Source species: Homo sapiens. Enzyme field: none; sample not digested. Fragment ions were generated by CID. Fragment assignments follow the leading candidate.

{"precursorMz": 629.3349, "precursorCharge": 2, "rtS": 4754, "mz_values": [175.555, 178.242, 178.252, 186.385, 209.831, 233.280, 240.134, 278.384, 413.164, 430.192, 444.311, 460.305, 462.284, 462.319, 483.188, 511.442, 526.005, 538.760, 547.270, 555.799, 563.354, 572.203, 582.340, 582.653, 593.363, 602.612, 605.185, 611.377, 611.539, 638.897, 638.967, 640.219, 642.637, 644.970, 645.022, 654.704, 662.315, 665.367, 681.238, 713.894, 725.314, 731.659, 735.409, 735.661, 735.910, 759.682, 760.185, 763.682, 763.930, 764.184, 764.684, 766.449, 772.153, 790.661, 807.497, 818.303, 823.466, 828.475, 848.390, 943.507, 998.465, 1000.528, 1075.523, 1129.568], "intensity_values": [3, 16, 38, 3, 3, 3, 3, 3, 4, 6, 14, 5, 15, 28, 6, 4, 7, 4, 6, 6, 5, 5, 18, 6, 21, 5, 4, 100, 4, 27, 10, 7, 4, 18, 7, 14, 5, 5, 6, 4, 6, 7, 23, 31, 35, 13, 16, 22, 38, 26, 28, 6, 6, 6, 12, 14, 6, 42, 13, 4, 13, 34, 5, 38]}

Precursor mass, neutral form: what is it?
Neutral mass: 1256.655 Da; formula: (m/z − 1.00728) × 2.

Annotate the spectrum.
y_4 at 582.340 | y_6 +FV at 828.475 | y_7 +D at 943.507 | y_8 +G at 1000.528 | y_9 +E at 1129.568 | b_4 at 430.192 | b_2-H2O at 240.134 | b_4-NH3 at 413.164

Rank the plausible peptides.
- KEGDFVLRFF (confidence 0.99)

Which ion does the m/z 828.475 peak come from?
The ion at m/z 828.475 is y_6, corresponding to the last 6 residues (FVLRFF), charge 1+.

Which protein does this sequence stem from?
Calpain-1 catalytic subunit (CAPN1, P07384), residues 505 to 514.